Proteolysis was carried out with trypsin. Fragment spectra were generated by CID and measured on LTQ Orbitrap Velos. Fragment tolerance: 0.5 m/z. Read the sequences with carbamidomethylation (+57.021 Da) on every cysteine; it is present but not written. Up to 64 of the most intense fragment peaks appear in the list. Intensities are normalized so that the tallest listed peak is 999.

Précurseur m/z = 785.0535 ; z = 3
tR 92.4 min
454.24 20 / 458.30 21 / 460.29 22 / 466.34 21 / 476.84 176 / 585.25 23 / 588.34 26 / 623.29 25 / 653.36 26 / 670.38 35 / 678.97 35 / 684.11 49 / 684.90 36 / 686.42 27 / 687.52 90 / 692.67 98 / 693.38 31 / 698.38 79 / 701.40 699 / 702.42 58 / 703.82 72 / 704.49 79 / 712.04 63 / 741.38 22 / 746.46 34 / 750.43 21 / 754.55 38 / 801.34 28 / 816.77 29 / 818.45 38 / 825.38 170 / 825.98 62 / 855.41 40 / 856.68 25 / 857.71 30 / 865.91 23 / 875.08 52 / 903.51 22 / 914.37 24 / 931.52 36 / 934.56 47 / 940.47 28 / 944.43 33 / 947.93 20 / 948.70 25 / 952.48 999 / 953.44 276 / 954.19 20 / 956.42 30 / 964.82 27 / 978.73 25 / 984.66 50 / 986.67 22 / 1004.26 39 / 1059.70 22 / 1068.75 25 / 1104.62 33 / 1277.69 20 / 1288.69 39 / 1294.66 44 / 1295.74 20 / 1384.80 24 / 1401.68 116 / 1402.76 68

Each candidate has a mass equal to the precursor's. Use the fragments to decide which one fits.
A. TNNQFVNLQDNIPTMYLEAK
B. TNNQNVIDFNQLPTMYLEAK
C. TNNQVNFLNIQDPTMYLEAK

Answer: A

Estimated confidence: 99%
Matched peaks: y4 (460.29), y5 (623.29), y6 (754.55), y7 (855.41), y8 (952.48), y8^2 (476.84), y11 (1294.66), y12^2 (712.04), y14^2 (825.38), y15^2 (875.08), y16^2 (948.70), b4 (458.30), b6 (704.49), b7 (818.45), b8 (931.52), b11 (1288.69), b12 (1401.68), b12^2 (701.40), y8-H2O (934.56), b6-H2O (686.42), b6-NH3 (687.52), b12-H2O^2 (692.67), y8 13C (953.44), y11 13C (1295.74), b12 13C (1402.76)